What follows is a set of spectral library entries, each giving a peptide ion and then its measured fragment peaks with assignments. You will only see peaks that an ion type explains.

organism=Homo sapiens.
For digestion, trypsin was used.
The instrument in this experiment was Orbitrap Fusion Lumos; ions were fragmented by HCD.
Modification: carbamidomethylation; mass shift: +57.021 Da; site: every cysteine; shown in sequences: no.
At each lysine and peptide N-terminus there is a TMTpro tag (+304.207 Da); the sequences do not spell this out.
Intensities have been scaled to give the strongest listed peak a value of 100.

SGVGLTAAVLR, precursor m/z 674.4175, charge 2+
158.092 13 y1-NH3+
175.119 100 y1+
271.176 33 y2-NH3+
288.203 14 y2+
305.215 16 whole tag
364.252 6 a1+
370.245 7 y3-NH3+
387.272 7 y3+
392.247 29 b1+
441.281 5 y4-NH3+
449.268 12 b2+
458.308 5 y4+
520.342 14 a3+
529.346 20 y5+
548.337 38 b3+
605.358 36 b4+
630.394 16 y6+
665.413 34 prec-H2O++
718.443 41 b5+
743.478 8 y7+
800.498 53 y8+
801.483 10 b6-H2O+
819.489 26 b6+
872.516 4 b7-H2O+
890.527 27 b7+
899.568 12 y9+
956.588 58 y10+
961.564 74 b8+
1060.630 44 b9+
Certainty: 0.99

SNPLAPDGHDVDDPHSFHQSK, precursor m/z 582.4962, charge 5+
110.071 7 Imm-H
195.087 2 internal GH
213.087 1 internal PD
235.119 7 internal PH
253.093 1 internal HD
266.125 1 internal HQ
305.214 3 whole tag
310.115 3 internal DGH
322.151 2 internal PHS
324.704 4 y3-H2O++
372.167 2 internal HSF
392.215 2 y7+++
392.247 4 b1+
402.239 5 y4++
407.167 3 internal PDGH
424.565 11 y8+++
425.142 1 internal DGHD
451.321 8 y1+
478.295 3 a2+
488.279 2 b2-H2O+
506.290 100 b2+
510.779 2 y6-NH3++
519.289 9 y6++
522.195 5 internal PDGHD
538.353 19 y2+
578.814 1 y7-H2O++
587.818 5 y7++
606.278 3 internal PHSFH
618.302 2 y13+++
621.263 2 internal PDGHDV
627.341 4 y8-H2O++
636.345 33 y8++
637.309 1 y14+++
649.385 2 y3-NH3+
654.830 2 b10++
666.411 11 y3+
675.652 3 y15+++
688.432 2 a4+
693.859 2 y9++
699.401 2 b4-NH3+
708.003 9 y16+++
716.427 8 b4+
731.682 5 y17+++
734.337 2 internal PHSFHQ
751.372 3 y10++
759.469 2 a5+
787.465 8 b5+
800.907 3 y11++
801.408 3 y11++ isotope
803.471 5 y4+
819.391 5 b13++
858.420 5 y12++
950.537 2 y5+
1012.975 1 y15++
1037.572 3 y6+
Certainty: 0.99